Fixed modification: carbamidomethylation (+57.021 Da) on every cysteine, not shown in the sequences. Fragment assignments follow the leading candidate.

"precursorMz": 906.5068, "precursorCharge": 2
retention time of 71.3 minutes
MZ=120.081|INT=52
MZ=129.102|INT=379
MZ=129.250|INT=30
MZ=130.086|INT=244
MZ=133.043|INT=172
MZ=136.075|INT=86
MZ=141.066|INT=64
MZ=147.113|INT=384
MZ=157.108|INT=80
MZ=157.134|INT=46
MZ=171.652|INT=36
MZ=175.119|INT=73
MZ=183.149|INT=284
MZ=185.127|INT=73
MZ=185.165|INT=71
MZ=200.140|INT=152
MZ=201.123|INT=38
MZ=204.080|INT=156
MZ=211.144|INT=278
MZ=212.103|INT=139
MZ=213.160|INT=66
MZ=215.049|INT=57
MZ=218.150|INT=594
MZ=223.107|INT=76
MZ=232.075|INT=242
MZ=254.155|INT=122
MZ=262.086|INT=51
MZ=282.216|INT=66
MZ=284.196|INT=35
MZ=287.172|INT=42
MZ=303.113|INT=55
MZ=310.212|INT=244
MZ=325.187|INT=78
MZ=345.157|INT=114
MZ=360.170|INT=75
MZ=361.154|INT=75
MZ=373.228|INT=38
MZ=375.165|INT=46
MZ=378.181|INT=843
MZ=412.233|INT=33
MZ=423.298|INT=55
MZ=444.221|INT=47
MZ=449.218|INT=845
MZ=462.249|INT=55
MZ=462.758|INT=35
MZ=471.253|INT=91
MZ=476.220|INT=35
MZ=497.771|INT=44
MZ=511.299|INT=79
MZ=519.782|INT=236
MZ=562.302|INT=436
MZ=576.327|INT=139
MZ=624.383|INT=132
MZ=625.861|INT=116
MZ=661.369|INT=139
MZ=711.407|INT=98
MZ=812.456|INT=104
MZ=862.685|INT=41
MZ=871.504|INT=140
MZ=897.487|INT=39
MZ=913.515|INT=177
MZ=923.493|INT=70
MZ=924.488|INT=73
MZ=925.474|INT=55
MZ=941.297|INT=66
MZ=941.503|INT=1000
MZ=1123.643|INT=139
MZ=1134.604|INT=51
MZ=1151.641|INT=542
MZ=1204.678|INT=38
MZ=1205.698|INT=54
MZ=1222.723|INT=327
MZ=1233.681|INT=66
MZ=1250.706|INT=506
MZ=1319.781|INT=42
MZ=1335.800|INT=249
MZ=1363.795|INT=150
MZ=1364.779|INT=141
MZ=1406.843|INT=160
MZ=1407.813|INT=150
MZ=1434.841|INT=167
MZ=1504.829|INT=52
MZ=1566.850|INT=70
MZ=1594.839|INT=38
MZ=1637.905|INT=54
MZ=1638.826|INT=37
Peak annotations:
  941.503 b9
  449.218 y4
  378.181 y3
  218.150 y2
  1151.641 b11
  1250.706 b12
  562.302 y5
  147.113 y1
  129.102 y1-H2O
  1222.723 a12
  183.149 int PL-CO
  211.144 int PL
  1335.800 a13
  310.212 int PLV
  130.086 y1-NH3
  232.075 int AC
  519.782 b10 2+
  913.515 a9
  133.043 Imm-C(cam)
  1434.841 b14
  1406.843 a14
  204.080 int AC-CO
  200.140 y2-H2O
  1363.795 b13
  871.504 y8
  661.369 y6
  576.327 b11 2+
  1123.643 a11
  624.383 b6
  625.861 b12 2+
  345.157 int IAC
  812.456 b8
  711.407 b7
  471.253 b9 2+
  511.299 b5
  360.170 y3-H2O
  361.154 y3-NH3
  185.127 int IA
  924.488 b9-H2O M+1
  185.165 int VI-CO
  923.493 b9-H2O
  213.160 int VI
  1233.681 b12-NH3
  423.298 int PLVI
  462.249 b9-H2O 2+
  303.113 int ACA
  1637.905 y16-H2O
  157.134 int IA-CO
  201.123 y2-NH3
  284.196 int VIA
  412.233 b4
Possible peptides:
* RPGTVISTEPLVIACAK (0.99)
Mods: only the fixed ones
Formula: C79H138N22O24S
Cleavages seen: 13 of 16
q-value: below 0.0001
From protein: Bifunctional polymyxin resistance protein ArnA (arnA, B4ETL7)
Location: 255-271
Order taken from the database: R1-T4

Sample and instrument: The study's record names Candida albicans and Proteus mirabilis HI4320. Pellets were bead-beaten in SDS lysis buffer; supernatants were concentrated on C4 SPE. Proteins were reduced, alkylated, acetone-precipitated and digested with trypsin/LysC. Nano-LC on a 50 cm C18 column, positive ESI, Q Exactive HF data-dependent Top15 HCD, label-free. Sample details: strain: HI4320; medium: KBM cell culture medium; treatment: none (unconditioned medium); time: 5 h. The enzyme used for digestion was trypsin. Mass spectrometer: Q Exactive HF.